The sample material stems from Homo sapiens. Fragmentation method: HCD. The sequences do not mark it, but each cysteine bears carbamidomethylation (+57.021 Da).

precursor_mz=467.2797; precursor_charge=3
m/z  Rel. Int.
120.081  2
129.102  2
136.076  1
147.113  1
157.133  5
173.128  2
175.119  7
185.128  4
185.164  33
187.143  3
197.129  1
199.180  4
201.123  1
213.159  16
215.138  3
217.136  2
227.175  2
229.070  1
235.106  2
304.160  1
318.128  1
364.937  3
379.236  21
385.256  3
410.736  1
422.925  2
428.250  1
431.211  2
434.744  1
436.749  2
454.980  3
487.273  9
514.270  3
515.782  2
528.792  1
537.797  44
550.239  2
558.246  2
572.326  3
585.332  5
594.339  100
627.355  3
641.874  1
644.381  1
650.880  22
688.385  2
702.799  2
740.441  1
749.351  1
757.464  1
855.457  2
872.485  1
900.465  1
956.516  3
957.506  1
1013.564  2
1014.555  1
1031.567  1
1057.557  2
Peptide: VLITTDLLARGID
Estimated confidence: probable, 90%
Other contenders: nothing close
Precursor neutral mass: 1398.817 Da
Peak labels:
594.339 → y11(2+)
537.797 → y10(2+)
185.164 → a2
650.880 → y12(2+)
379.236 → y7(2+)
213.159 → b2
487.273 → y9(2+)
585.332 → y11-H2O(2+)
157.133 → internal LA-CO
185.128 → internal LA
514.270 → y5-NH3
627.355 → y6-NH3
956.516 → y9-NH3
215.138 → internal IT
855.457 → y8-NH3
436.749 → y8(2+)
1057.557 → y10-NH3
227.175 → internal LI
528.792 → y10-H2O(2+)
644.381 → y6
740.441 → y7-NH3
872.485 → y8
641.874 → y12-H2O(2+)
757.464 → y7
197.129 → internal IT-H2O